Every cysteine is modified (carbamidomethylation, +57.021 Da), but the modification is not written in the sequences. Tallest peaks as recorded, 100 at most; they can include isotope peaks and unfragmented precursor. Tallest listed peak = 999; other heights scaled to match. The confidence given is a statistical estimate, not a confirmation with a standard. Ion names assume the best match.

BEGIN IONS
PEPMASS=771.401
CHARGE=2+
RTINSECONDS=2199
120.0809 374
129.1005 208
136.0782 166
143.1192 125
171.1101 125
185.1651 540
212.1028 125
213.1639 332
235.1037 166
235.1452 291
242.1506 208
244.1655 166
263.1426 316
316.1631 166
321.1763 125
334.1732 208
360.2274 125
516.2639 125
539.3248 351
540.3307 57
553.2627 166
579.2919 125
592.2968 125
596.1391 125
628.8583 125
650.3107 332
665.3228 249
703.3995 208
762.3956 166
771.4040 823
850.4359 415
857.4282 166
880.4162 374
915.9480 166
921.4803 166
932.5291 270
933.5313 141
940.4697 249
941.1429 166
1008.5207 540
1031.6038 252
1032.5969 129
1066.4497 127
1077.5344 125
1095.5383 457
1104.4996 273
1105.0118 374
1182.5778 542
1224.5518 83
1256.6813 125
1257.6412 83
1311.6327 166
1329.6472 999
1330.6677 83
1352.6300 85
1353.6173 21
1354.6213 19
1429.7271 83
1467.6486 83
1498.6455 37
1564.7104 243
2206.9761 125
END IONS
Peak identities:
- y2+, 244.17
- y7+, 850.44
- y8+, 921.48
- y9+, 1008.52
- y10+, 1095.54
- y11+, 1182.58
- y12+, 1329.65
- y12++, 665.32
- b2+, 213.16
- b3+, 360.23
- y1-H2O+, 129.10
- y10-H2O+, 1077.53
- y12-H2O+, 1311.63
- a2+, 185.17
- parent-H2O++, 762.40
- parent++, 771.40
- internal-VFS-H2O, 316.16
- internal-VFS, 334.17
- immonium F, 120.08
- immonium Y, 136.08
Possible sequences:
* LVFSSSATVYGWPK | 99%
Modifications: none; Monoisotopic mass: 1540.7926 Da; Bond coverage: 7 of 13; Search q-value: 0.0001; Source protein: UDP-glucose 4-epimerase (CEY00_Acc15575, A0A2R6QN19); Protein positions: 124-137; Observed mass: 1540.787 Da; Residues whose order the peaks leave open: L1-V2, T8-W12, P13-K14

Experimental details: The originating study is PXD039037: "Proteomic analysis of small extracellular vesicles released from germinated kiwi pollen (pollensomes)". Species of origin: Actinidia chinensis. Protease for the digest: trypsin. Acquisition was done on TripleTOF 6600.